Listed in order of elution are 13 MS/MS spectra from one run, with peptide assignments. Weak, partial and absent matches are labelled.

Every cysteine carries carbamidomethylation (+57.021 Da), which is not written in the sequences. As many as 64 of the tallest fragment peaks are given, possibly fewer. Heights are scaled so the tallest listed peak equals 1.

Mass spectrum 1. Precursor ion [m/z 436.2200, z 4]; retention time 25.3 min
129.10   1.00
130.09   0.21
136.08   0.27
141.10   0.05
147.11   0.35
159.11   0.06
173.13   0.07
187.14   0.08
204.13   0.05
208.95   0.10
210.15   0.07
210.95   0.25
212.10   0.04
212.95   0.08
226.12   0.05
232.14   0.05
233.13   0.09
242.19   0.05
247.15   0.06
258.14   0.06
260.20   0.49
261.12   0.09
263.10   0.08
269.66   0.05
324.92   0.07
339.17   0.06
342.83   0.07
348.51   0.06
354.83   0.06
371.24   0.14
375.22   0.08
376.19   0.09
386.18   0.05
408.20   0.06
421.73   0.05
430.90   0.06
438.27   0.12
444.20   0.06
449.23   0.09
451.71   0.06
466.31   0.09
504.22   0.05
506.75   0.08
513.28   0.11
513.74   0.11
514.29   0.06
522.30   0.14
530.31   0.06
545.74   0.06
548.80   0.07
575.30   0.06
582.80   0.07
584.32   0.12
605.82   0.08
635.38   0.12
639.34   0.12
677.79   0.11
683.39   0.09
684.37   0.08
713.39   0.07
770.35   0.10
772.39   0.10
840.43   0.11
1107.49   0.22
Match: KYDGGKM[Oxidation]SSHIFDLK, 90%
Ion assignments:
| m/z | ion |
|---|---|
| 129.10 | y1-H2O |
| 130.09 | y1-NH3 |
| 136.08 | Y immonium |
| 147.11 | y1 |
| 242.19 | y2-H2O |
| 260.20 | y2 |
| 261.12 | b5^2 |
| 375.22 | y3 |
| 376.19 | internal-IFD |
| 421.73 | y7-NH3^2 |
| 504.22 | b5-NH3 |
| 522.30 | y4 |
| 545.74 | b10-NH3^2 |
| 635.38 | y5 |
| 1107.49 | b10 |

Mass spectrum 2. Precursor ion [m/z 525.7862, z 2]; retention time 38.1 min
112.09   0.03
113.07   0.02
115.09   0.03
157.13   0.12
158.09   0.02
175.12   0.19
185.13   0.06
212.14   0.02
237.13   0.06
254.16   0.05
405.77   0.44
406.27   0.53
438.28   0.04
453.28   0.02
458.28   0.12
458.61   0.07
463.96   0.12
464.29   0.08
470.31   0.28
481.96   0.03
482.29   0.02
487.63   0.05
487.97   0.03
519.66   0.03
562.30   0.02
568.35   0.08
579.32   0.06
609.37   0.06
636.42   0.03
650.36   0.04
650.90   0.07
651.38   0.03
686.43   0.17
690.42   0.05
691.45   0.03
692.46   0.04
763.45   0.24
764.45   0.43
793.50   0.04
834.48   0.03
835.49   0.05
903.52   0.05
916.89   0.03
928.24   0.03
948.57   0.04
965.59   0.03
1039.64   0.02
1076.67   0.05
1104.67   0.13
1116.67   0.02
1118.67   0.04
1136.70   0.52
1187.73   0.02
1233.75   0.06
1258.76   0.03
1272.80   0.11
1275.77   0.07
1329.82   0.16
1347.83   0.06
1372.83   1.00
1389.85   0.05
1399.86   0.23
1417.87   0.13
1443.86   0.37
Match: unidentified

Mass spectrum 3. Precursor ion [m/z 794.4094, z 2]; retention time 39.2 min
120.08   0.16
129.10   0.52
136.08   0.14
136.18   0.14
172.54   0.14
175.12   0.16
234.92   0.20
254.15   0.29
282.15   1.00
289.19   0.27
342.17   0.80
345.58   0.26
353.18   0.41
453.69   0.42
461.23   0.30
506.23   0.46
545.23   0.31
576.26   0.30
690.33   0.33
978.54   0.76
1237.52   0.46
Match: no reliable match

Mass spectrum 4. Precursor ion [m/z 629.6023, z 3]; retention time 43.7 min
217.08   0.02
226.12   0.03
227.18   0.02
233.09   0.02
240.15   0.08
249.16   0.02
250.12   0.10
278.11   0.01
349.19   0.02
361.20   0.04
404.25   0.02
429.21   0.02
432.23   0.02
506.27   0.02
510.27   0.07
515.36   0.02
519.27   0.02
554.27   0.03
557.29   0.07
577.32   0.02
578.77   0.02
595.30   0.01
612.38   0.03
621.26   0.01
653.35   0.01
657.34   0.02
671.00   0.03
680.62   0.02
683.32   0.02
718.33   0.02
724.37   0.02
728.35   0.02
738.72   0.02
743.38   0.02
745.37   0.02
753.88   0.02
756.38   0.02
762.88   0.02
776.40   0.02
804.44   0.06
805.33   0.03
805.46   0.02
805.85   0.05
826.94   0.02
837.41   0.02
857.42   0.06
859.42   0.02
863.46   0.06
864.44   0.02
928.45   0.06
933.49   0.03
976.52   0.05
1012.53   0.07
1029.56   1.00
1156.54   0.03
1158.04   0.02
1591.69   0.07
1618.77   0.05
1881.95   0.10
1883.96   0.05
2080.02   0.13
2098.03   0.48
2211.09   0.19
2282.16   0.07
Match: NYPDTEM[Oxidation]TDFFPEHK, 50% / something else, 50%
Ion assignments:
| m/z | ion |
|---|---|
| 250.12 | a2 |
| 278.11 | b2 |
| 510.27 | y4 |
| 657.34 | y5 |
| 1591.69 | y13-H2O |

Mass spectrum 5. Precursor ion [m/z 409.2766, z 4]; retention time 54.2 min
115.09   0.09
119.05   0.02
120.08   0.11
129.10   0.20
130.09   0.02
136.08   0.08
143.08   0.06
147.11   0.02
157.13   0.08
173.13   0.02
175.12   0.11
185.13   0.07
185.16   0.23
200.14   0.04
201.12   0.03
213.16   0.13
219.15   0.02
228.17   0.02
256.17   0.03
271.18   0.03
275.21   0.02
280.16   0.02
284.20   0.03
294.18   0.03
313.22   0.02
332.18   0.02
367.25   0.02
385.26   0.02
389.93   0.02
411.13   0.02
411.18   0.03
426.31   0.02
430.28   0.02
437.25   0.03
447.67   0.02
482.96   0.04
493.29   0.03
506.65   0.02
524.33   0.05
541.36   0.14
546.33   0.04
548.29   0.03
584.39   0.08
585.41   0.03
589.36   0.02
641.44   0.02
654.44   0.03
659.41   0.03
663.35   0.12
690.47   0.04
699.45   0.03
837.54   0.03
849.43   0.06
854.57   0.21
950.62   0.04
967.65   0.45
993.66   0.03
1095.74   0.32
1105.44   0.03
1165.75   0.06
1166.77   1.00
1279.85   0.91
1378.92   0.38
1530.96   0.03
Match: AAIVIAKLSIIPIRR, 98%
Ion assignments:
| m/z | ion |
|---|---|
| 115.09 | a2 |
| 143.08 | b2 |
| 157.13 | internal-AI-CO |
| 173.13 | internal-LS-CO |
| 175.12 | y1 |
| 185.13 | internal-AI |
| 185.16 | internal-IV-CO |
| 200.14 | internal-AK |
| 201.12 | internal-LS |
| 213.16 | internal-IV |
| 228.17 | a3 |
| 256.17 | b3 |
| 271.18 | y4^2 |
| 284.20 | internal-AIV |
| 313.22 | internal-IAK |
| 367.25 | internal-PIR |
| 426.31 | internal-IAKL |
| 524.33 | y4-NH3 |
| 541.36 | y4 |
| 654.44 | y5 |
| 837.54 | y7-NH3 |
| 950.62 | y8-NH3 |
| 967.65 | y8 |
| 1095.74 | y9 |
| 1166.77 | y10 |
| 1279.85 | y11 |
| 1378.92 | y12 |

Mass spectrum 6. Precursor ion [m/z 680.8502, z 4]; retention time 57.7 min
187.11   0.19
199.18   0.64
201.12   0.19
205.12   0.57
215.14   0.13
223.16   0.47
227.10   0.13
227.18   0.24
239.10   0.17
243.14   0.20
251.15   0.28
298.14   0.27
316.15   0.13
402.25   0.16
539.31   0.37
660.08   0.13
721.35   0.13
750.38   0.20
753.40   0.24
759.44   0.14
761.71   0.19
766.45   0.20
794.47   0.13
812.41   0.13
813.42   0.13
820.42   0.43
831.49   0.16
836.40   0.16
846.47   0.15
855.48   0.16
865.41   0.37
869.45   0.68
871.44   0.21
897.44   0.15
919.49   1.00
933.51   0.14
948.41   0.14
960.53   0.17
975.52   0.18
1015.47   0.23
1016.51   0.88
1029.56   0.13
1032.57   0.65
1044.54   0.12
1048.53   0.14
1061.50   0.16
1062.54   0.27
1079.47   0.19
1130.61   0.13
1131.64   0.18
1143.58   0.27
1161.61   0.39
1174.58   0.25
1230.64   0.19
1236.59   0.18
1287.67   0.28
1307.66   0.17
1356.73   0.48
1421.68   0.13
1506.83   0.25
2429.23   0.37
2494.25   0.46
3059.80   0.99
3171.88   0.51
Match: LLFANNTERDILLKDELDNM[Oxidation]AQK, 25% / something else, 75%
Ion assignments:
| m/z | ion |
|---|---|
| 199.18 | a2 |
| 227.18 | b2 |
| 721.35 | y18^3 |
| 1015.47 | y9-CH4SO |
| 1079.47 | y9 |
| 1174.58 | b10 |
| 1287.67 | b11 |
| 2429.23 | b21-NH3 |
| 2494.25 | y21 |

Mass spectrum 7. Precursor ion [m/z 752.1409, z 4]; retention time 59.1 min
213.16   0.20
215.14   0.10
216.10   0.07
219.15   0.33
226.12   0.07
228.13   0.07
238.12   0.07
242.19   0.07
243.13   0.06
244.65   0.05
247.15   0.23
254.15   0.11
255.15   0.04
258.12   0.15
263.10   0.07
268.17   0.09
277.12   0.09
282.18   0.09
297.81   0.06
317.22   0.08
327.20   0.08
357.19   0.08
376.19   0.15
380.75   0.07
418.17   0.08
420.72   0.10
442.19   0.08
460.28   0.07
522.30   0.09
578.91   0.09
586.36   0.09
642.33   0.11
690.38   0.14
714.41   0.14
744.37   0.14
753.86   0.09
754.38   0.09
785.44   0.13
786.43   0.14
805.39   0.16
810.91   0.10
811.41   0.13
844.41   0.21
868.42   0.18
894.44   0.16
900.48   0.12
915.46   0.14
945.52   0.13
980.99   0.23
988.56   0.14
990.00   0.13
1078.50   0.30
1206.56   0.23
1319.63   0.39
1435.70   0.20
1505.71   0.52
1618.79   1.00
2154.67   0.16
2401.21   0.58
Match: unknown

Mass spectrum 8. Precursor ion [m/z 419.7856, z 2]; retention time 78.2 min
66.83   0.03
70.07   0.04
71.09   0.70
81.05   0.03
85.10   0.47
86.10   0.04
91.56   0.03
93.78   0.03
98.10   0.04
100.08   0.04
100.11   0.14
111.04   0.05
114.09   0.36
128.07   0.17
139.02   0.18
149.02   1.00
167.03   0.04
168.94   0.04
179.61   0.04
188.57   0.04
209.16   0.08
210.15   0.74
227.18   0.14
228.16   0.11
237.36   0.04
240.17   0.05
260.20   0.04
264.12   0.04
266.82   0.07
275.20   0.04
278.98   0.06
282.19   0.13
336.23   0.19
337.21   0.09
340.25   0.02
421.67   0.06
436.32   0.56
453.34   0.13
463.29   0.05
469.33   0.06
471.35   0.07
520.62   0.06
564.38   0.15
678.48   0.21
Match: unknown

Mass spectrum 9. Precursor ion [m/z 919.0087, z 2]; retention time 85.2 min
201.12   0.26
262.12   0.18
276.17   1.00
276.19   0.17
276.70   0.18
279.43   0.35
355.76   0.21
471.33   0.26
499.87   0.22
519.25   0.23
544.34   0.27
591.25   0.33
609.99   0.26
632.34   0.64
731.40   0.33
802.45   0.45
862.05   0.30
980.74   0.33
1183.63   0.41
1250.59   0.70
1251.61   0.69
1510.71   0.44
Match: ALLDQLTFFDSVQVLK, 50% / something else, 50%
Ion assignments:
| m/z | ion |
|---|---|
| 1183.63 | y10 |
| 1251.61 | b11 |
Likely co-fragmented peptide: FNPYSDNGGTVLGIAGEDFAVLAGDTR, charge 3, m/z 919.44; its peaks: y2 276.17, y5 519.25, y6 632.34, y7 731.40, y8 802.45

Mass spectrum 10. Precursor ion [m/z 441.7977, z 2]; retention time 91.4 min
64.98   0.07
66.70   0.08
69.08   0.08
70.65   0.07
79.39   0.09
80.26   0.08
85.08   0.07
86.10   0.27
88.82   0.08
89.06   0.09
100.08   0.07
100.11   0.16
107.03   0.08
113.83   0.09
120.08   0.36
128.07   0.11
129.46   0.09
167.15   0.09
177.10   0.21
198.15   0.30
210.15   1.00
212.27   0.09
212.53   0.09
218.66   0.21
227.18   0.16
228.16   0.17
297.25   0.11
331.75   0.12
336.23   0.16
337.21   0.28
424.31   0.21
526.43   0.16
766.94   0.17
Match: no reliable match

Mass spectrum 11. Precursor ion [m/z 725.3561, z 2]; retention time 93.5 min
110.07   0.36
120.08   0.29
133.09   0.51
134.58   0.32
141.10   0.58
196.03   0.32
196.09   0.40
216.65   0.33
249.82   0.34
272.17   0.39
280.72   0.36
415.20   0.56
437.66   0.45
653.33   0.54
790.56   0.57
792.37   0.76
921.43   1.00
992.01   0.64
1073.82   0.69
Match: not identified

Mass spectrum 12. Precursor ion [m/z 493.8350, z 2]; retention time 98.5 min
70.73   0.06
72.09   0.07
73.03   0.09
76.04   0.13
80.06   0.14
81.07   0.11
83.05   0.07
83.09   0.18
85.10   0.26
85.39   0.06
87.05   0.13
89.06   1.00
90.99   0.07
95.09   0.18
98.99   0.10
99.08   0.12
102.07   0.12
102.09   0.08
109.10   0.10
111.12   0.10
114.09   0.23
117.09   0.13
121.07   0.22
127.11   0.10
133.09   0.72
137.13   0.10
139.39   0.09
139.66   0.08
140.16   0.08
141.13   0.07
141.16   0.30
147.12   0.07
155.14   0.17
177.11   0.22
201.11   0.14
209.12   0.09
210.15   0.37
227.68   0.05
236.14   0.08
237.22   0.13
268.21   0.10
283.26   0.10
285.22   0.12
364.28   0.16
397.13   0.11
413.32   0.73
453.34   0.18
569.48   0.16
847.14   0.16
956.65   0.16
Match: unassigned

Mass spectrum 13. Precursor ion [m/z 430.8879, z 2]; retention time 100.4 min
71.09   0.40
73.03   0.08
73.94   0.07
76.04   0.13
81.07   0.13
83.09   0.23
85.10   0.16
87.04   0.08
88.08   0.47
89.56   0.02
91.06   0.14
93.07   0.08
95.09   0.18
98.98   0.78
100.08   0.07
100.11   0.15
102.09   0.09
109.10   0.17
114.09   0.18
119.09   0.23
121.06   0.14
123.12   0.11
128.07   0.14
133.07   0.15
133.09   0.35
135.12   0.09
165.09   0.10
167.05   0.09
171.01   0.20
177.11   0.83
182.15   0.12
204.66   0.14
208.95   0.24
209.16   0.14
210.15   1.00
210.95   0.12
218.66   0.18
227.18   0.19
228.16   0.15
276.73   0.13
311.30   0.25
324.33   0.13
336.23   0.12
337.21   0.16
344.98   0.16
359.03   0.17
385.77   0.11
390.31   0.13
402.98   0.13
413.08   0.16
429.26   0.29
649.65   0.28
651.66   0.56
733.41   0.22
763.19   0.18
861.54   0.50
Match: not identified

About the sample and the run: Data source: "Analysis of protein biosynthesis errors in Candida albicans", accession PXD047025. This one is from Candida albicans. Glass-bead lysis, then 12% SDS-PAGE with 8 gel fractions per lane and in-gel tryptic digestion. C18 nanoLC with a 92 min gradient on a Q Exactive, DDA top-10 HCD. Reinjections used exclusion lists of the most abundant peptides. Conditions of this sample: strain: T0; genotype: wild type; material: cells; medium: YPD; time: exponential phase (OD 1.0-1.5). The digest was prepared with trypsin. Measured on Q Exactive.